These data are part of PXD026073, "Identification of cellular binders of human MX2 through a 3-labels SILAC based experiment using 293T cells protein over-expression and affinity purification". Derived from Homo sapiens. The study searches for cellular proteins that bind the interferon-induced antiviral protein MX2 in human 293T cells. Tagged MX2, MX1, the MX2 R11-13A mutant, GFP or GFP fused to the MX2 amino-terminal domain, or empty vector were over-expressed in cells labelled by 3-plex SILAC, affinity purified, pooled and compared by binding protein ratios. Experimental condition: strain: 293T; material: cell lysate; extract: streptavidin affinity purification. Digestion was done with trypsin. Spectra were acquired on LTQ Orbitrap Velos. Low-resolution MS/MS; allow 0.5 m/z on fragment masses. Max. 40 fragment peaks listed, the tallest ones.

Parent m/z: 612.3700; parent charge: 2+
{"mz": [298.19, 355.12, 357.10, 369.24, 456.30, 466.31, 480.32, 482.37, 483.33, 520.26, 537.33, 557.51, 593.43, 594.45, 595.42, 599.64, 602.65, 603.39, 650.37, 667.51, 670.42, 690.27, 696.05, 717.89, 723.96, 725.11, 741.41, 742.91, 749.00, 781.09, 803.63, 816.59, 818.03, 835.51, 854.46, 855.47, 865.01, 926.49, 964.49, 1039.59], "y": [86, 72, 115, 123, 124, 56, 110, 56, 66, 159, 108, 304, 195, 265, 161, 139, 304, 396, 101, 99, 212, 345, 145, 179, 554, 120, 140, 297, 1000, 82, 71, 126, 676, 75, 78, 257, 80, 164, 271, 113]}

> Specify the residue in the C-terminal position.
Residue: arginine (R).

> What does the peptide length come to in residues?
The peptide is 12 residues long.

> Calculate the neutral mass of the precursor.
The neutral mass is 1222.725 Da, from (m/z − 1.00728) × 2.

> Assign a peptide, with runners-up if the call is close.
ALLANALTSALR[Label:13C(6)15N(4)] [0.99]

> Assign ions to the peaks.
m/z 456.30: y4
m/z 557.51: y5
m/z 670.42: y6
m/z 741.41: y7
m/z 520.26: y10^2
m/z 483.33: b5
m/z 667.51: b7
m/z 466.31: b5-NH3
m/z 537.33: b6-NH3
m/z 650.37: b7-NH3
m/z 298.19: y2 or b3
m/z 369.24: y3 or b4
m/z 855.47: y8 or b9
m/z 926.49: y9 or b10
m/z 1039.59: y10 or b11
m/z 603.39: precursor-H2O^2

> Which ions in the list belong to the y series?
y4, y5, y6, y7 and y10.

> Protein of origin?
Transmembrane protein 33 (TMEM33, P57088), residues 58 to 69.

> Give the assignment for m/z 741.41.
m/z 741.41 is y7: the last 7 residues (ALTSALR), charge 1+.

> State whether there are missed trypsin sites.
None present.